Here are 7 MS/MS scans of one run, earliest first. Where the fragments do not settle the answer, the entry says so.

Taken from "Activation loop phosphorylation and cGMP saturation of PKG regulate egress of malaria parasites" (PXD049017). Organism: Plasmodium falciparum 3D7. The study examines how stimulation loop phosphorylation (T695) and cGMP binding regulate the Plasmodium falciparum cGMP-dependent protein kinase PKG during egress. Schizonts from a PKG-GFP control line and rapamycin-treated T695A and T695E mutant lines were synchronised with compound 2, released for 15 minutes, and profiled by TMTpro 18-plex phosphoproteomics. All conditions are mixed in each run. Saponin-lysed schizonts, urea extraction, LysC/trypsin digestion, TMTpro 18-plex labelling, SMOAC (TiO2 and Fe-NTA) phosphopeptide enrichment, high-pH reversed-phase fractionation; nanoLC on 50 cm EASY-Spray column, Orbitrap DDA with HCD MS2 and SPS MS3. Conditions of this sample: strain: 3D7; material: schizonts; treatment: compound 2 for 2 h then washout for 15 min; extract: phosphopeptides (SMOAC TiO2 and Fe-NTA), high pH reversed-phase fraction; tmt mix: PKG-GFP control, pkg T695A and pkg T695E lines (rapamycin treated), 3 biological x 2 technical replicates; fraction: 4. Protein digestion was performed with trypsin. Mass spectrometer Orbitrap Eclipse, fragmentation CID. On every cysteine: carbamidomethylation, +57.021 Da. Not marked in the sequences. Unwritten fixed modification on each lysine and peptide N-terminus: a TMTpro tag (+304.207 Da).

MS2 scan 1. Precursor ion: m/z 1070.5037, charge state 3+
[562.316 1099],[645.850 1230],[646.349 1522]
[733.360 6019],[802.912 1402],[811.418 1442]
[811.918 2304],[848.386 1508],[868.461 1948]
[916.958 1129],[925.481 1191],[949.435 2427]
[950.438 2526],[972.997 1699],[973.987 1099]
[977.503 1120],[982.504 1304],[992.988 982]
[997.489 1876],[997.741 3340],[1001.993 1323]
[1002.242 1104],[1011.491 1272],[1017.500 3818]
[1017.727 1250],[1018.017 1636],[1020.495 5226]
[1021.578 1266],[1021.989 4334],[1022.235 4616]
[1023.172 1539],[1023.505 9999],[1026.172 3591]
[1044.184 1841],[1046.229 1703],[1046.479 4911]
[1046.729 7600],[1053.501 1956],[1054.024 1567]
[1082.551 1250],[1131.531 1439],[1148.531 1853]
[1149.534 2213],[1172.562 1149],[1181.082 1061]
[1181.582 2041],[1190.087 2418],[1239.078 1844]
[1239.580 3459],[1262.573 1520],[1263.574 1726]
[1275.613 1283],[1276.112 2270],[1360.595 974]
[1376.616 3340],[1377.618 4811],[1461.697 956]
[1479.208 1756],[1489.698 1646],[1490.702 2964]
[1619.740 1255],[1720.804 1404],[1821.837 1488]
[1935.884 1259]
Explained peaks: 562.316 (b3-H3PO4); 645.850 (b9-H3PO4++); 646.349 (b9-H3PO4++ 13C); 733.360 (y6); 811.418 (b12-H3PO4++); 811.918 (b12-H3PO4++ 13C); 848.386 (y7); 916.958 (b13++); 925.481 (b14-H3PO4++); 949.435 (y8); 950.438 (y8 13C); 982.504 (b15-H3PO4++); 1018.017 (b16-H3PO4++); 1131.531 (y10-NH3); 1148.531 (y10); 1149.534 (y10 13C); 1172.562 (b18-H2O++); 1181.582 (b18++); 1190.087 (b19-H3PO4++); 1239.078 (b19++); 1239.580 (b19++ 13C); 1262.573 (y11); 1263.574 (y11 13C); 1275.613 (y22++); 1276.112 (y22++ 13C); 1360.595 (y12-NH3); 1377.618 (y12); 1489.698 (b10); 1490.702 (y13); 1619.740 (y14); 1720.804 (y15); 1821.837 (y16); 1935.884 (y17)
Best candidate: S[Phospho]TSHINLHNTTEIN[Deamidated]NAQTDTQNNTR
Probability: 0.75
Lower-ranked matches: S[Phospho]TSHINLHNTTEINN[Deamidated]AQTDTQNNTR - 0.05
Organism: Plasmodium falciparum

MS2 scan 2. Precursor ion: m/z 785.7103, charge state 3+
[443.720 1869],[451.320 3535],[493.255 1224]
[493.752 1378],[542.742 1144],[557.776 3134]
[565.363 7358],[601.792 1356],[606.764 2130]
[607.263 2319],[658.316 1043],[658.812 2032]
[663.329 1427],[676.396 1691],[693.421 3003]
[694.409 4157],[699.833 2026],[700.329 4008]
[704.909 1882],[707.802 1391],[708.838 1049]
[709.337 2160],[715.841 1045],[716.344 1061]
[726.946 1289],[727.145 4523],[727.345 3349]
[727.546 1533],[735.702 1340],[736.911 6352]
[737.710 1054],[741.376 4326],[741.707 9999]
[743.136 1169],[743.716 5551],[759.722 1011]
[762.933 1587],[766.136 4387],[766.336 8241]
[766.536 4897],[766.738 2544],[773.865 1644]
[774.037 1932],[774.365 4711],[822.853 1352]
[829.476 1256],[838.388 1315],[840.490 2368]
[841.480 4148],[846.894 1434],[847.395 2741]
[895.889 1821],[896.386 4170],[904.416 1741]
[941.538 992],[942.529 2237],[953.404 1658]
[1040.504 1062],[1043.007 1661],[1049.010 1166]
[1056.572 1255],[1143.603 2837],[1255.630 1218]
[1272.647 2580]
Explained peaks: 443.720 (b6-H3PO4++); 451.320 (y1); 493.255 (b7-H3PO4++); 493.752 (b7-H3PO4++ 13C); 557.776 (b8-H3PO4++); 565.363 (y2); 606.764 (b8++); 607.263 (b8++ 13C); 658.812 (b10-H3PO4++); 676.396 (y3-NH3); 693.421 (y3); 709.337 (b11-H3PO4++); 822.853 (b12-H2O++); 840.490 (y4); 846.894 (b13-H3PO4++); 847.395 (b13-H3PO4++ 13C); 895.889 (b13++); 941.538 (y5); 1056.572 (y6); 1143.603 (y7); 1272.647 (y8)
Best candidate: S[Phospho]SSNSHVESN[Deamidated]TFQNK
Probability: 0.60
Lower-ranked matches: S[Phospho]SSNSHVESNTFQ[Deamidated]NK - 0.30
Organism: Plasmodium falciparum

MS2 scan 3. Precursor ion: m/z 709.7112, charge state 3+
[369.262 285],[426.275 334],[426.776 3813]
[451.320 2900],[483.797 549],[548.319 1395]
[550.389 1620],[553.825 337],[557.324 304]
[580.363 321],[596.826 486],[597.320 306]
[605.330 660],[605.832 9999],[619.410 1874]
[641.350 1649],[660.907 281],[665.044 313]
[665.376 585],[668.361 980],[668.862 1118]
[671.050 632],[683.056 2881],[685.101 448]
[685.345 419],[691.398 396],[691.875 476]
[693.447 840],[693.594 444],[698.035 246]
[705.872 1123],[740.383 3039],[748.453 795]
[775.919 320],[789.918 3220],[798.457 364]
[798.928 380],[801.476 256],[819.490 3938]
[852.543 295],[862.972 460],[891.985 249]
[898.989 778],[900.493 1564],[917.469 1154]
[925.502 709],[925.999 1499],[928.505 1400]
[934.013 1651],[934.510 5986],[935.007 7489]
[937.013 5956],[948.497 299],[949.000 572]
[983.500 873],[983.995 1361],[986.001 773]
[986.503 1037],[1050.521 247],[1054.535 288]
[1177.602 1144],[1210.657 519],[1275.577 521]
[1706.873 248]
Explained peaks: 369.262 (b1++); 426.776 (b2++); 451.320 (y1); 483.797 (b3++); 548.319 (b4++); 550.389 (y2); 596.826 (b5-H2O++); 597.320 (b5-NH3++); 605.832 (b5++); 619.410 (y3-H3PO4); 641.350 (b6++); 705.872 (b7++); 740.383 (b8-H3PO4++); 748.453 (y4-H3PO4); 789.918 (b9-H3PO4++); 819.490 (y5-H3PO4); 852.543 (b2); 917.469 (y5); 934.510 (y6-H3PO4); 1177.602 (y8-H3PO4); 1210.657 (b5); 1275.577 (y8)
Best candidate: KDNEDAES[Phospho]VK
Probability: 0.99
Lower-ranked matches: none close
Modifications: phosphorylation on S8; Formula: C69[13C]21H151N16[15N]6O33P; Precursor mass error: +1.9 ppm

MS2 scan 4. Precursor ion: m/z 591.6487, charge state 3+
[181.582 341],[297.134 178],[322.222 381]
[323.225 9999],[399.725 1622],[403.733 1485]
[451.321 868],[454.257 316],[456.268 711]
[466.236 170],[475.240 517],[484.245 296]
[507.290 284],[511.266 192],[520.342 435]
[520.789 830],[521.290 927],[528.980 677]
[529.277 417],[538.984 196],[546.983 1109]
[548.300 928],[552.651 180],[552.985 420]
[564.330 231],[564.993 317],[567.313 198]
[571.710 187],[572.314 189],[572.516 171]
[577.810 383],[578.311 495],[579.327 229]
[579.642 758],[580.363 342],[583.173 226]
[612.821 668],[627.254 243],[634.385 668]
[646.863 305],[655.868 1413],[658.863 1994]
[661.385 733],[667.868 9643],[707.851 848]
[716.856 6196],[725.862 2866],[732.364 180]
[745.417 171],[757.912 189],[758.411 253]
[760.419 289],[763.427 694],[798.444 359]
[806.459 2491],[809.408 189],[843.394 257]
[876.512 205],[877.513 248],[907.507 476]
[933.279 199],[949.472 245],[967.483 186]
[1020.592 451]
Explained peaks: 399.725 (b4++); 451.321 (y1); 456.268 (b5++); 507.290 (y6-H3PO4++); 520.342 (y2-H3PO4); 520.789 (b6++); 521.290 (b6++ 13C); 548.300 (b2); 577.810 (b7++); 578.311 (b7++ 13C); 612.821 (y7++); 634.385 (y3-H3PO4); 661.385 (b3); 732.364 (y3); 763.427 (y4-H3PO4); 798.444 (b4); 843.394 (y4-H2O); 876.512 (y5-H3PO4); 877.513 (y5-H3PO4 13C)
Best candidate: NELHIENS[Phospho]K at M+1
Probability: 0.99
Lower-ranked matches: none close
Modifications: phosphorylation on S8; Formula: C61[13C]14H125N16[15N]4O26P; Organism: Plasmodium falciparum

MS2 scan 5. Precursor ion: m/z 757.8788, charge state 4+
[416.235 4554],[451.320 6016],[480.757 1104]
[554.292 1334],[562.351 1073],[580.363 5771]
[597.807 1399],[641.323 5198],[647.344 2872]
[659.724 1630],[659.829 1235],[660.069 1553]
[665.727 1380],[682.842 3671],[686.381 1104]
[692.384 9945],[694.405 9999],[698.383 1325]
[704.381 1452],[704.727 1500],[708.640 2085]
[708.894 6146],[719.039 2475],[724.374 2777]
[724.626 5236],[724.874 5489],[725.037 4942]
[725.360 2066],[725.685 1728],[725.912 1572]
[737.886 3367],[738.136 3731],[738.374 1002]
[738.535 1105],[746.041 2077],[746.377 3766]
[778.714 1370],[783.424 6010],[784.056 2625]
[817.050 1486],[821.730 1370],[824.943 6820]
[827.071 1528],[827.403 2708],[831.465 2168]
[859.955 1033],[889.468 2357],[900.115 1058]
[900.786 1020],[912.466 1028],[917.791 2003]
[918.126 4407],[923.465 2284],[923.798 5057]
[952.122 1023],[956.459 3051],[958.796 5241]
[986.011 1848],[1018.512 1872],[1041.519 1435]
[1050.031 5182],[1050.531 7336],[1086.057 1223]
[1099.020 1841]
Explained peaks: 416.235 (y4++); 451.320 (y1); 480.757 (y5++); 554.292 (y6++); 562.351 (y2-H2O); 580.363 (y2); 597.807 (y7++); 641.323 (y8++); 647.344 (b3); 682.842 (y9-H3PO4++); 694.405 (y3); 725.912 (b7++); 783.424 (b8++); 824.943 (b9-H3PO4++); 831.465 (y4); 889.468 (b5); 1018.512 (b6); 1050.031 (b13-H3PO4++); 1050.531 (b13-H3PO4++ 13C); 1099.020 (b13++)
Best candidate: NNNIEEKDT[Phospho]SSFEHNEK at M+1
Probability: 0.90
Lower-ranked matches: NNNIEEKDTS[Phospho]SFEHNEK at M+1 - 0.05
These differ only in where the modification sits.
Modifications: phosphorylation on T9; Formula: C107[13C]21H203N28[15N]6O47P; Organism: Plasmodium falciparum

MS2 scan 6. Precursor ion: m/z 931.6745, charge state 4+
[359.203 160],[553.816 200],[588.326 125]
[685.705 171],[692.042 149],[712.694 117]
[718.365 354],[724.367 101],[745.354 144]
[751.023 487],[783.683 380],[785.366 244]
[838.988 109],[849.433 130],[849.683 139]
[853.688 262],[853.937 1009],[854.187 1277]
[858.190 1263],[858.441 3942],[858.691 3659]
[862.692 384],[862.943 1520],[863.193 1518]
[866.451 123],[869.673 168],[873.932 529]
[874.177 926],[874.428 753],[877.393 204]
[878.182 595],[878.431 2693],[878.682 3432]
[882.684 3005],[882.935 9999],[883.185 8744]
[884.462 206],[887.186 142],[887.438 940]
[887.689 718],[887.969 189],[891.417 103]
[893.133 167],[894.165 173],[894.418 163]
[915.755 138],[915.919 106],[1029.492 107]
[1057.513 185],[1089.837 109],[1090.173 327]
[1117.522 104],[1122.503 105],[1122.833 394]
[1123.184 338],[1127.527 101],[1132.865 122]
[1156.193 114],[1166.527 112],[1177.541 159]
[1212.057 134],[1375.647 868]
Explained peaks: 359.203 (y3); 553.816 (y7++); 588.326 (y8-H3PO4++); 783.683 (y14+++); 785.366 (b11++); 877.393 (b13-H3PO4++); 1122.503 (b20+++); 1122.833 (b20+++ 13C); 1375.647 (b9)
Best candidate: YSSYNNLNDGHS[Phospho]DKS[Phospho]S[Phospho]SNNKPSR
Probability: 0.25
Lower-ranked matches: YS[Phospho]SYNNLNDGHSDKS[Phospho]S[Phospho]SNNKPSR - 0.10; YSS[Phospho]YNNLNDGHSDKS[Phospho]S[Phospho]SNNKPSR - 0.05
These differ only in where the modification sits.

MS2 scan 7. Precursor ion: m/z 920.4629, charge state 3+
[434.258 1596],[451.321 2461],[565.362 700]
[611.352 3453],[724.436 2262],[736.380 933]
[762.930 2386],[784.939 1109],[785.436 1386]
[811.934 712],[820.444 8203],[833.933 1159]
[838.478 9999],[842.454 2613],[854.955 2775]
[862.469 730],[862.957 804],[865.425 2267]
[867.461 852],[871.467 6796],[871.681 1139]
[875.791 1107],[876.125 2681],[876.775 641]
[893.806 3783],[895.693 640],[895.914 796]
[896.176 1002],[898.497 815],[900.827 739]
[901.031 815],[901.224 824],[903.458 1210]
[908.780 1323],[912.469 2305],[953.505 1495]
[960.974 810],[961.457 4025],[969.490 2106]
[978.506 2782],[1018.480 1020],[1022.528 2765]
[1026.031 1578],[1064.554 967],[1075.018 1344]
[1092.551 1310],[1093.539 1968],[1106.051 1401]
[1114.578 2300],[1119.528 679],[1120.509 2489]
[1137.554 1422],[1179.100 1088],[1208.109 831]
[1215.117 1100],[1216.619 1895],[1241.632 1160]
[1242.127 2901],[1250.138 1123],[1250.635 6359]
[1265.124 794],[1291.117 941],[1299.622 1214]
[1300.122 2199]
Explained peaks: 434.258 (b1); 451.321 (y1); 611.352 (y2); 724.436 (y3); 736.380 (b4); 762.930 (b8++); 785.436 (y8-H3PO4++); 811.934 (b9-NH3++); 820.444 (b9++); 838.478 (y4); 842.454 (y9-H3PO4++); 854.955 (b10-H3PO4++); 865.425 (b5); 912.469 (b11-H3PO4++); 953.505 (y5); 961.457 (b11++); 969.490 (b12-H3PO4++); 978.506 (b6); 1018.480 (b12++); 1022.528 (y6-H3PO4); 1026.031 (b13-H3PO4++); 1064.554 (a7); 1075.018 (b13++); 1092.551 (b7); 1106.051 (b14-H3PO4++); 1114.578 (y14-H3PO4++); 1120.509 (y6); 1137.554 (y7-H3PO4)
Best candidate: ETSNEINKDS[Phospho]N[Deamidated]NICK
Probability: 0.90
Lower-ranked matches: none close
Modifications: phosphorylation on S10 and deamidation on N11; Formula: C93[13C]21H191N24[15N]6O43PS; Precursor mass error: +0.1 ppm; Organism: Plasmodium falciparum